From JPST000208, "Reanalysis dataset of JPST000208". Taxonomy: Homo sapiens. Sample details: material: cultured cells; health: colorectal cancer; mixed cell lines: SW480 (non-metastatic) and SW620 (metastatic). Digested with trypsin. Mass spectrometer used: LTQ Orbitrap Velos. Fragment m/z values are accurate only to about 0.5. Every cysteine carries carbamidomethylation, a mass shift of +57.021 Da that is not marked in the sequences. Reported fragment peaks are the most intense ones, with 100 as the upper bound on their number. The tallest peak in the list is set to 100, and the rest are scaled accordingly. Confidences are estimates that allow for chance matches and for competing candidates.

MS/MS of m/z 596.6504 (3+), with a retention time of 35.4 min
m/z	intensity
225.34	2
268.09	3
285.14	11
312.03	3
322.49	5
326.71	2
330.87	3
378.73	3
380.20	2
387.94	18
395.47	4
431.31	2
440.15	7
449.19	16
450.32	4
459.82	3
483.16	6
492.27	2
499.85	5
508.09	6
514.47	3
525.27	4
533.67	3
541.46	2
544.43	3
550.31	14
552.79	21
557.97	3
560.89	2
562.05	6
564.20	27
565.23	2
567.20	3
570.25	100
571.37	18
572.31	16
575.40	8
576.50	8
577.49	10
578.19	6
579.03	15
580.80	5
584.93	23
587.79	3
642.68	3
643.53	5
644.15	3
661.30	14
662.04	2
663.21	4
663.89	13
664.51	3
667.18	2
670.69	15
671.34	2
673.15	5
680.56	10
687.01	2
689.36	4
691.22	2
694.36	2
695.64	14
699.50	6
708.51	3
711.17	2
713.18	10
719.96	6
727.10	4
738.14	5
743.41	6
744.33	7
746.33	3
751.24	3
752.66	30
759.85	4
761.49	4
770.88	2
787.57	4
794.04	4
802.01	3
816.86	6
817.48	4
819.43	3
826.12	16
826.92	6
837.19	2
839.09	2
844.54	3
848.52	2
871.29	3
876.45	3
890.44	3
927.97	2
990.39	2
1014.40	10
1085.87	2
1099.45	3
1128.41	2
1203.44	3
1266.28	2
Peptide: HFLYKPLDIPDHHR
Match confidence: high
Modifications: none
Share of listed intensity explained: 28%
Cleavages seen: 8 of 13
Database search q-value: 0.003
Protein: Vacuolar fusion protein MON1 homolog B (MON1B, Q7L1V2)
Protein positions: 412-425
Species: Homo sapiens
Ion assignments: 449.19 (y3), 564.20 (y4), 661.30 (y5), 387.94 (y6²⁺), 1099.45 (y9), 550.31 (y9²⁺), 695.64 (y11²⁺), 752.66 (y12²⁺), 826.12 (y13²⁺), 285.14 (b2), 689.36 (b5), 1014.40 (b8), 670.69 (b11²⁺), 565.23 (y4 13C)